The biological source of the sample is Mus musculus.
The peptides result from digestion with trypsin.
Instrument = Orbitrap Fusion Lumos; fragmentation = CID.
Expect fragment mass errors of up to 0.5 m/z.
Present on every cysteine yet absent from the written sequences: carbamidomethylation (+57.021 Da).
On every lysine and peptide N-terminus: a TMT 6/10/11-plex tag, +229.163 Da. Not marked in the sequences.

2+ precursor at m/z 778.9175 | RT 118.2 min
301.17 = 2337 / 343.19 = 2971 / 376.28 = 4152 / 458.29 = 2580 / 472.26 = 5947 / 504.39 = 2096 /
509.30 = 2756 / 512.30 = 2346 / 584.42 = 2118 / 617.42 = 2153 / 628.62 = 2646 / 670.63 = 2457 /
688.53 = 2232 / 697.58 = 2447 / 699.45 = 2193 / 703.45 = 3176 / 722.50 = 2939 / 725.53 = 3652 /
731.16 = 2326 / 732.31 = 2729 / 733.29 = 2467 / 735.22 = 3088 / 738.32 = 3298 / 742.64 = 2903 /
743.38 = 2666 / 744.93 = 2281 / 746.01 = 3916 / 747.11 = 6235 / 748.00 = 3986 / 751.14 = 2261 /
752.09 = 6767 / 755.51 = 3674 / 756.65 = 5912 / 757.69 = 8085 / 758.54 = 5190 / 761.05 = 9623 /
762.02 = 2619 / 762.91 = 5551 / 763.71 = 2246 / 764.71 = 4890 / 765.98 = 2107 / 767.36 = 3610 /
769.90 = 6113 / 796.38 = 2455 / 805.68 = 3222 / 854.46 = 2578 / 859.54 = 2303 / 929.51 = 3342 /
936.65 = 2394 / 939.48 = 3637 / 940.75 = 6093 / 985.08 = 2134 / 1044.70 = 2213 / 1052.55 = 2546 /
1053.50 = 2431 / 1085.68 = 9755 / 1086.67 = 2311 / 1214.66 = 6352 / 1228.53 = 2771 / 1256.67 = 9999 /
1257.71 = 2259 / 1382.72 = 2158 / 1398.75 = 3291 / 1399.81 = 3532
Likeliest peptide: APMVGALTDEPAR
Conf.: 0.98
Other possibilities: none found
PTMs: only the fixed ones
Molecular formula: C64[13C]4H114N17[15N]O21S
Precursor mass error: -1.7 ppm
Intensity explained: 25%
Cleavages seen: 5 of 12
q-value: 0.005
Source protein: Protein phosphatase 1 regulatory subunit 3F (Ppp1r3f, Q9JIG4)
Residues whose order the peaks leave open: P2-V4, G5-D9, P11-A12
Fragment assignments: b1 at 301.17, y3 at 343.19, y4 at 472.26, b3-NH3 at 512.30, parent-H2O 2+ at 769.90, y8-H2O at 854.46, y9 at 929.51, b9 at 1085.68, b9 13C at 1086.67, b10 at 1214.66, y12 at 1256.67, y12 13C at 1257.71, b12 at 1382.72